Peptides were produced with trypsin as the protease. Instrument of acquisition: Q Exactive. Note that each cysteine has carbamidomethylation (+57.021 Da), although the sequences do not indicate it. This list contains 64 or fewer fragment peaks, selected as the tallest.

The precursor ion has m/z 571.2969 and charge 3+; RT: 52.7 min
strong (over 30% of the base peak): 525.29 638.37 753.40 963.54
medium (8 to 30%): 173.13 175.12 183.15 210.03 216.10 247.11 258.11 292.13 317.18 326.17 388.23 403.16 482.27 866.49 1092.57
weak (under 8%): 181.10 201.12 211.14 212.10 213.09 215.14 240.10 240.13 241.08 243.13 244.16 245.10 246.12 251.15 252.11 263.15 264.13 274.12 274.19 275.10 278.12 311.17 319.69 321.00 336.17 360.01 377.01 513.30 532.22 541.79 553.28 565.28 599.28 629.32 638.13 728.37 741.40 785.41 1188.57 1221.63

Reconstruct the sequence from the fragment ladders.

The precursor at m/z 571.2969, charge 3+, has a neutral mass of 1710.869 Da.

For the y series, read from the C-terminus and start from water plus a proton (19.018):
y1 175.12: +156.10 = R
y2 274.19: +99.07 = V
y3 388.23: +114.04 = N
y4 525.29: +137.06 = H
y5 638.37: +113.08 = L/I
y6 753.40: +115.03 = D
y7 866.49: +113.09 = L/I
y8 963.54: +97.05 = P
y9 1092.57: +129.03 = E
Last y ion to MH+: 619.31 = a gap (residues unknown)

Sequence with mass gaps: [619.31]EPLDLHNVR. Each L may be isoleucine.

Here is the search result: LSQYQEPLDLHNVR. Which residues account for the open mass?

- LSQYQ: calculated 619.297, observed 619.31
Total: 1710.869 Da calculated, 1710.869 Da from the precursor.

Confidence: very high
Identified fragments:
m/z 175.12: y1
m/z 274.19: y2
m/z 388.23: y3
m/z 525.29: y4
m/z 263.15: y4(2+)
m/z 638.37: y5
m/z 319.69: y5(2+)
m/z 753.40: y6
m/z 866.49: y7
m/z 963.54: y8
m/z 482.27: y8(2+)
m/z 1092.57: y9
m/z 201.12: b2
m/z 311.17: b3-H2O
m/z 173.13: a2
m/z 183.15: int(PL-CO)
m/z 211.14: int(PL)
m/z 216.10: int(SQ)
m/z 240.10: int(QE-H2O)
m/z 251.15: int(LH)
m/z 258.11: int(QE)
m/z 264.13: int(QY-CO)
m/z 292.13: int(QY)
m/z 326.17: int(PLD)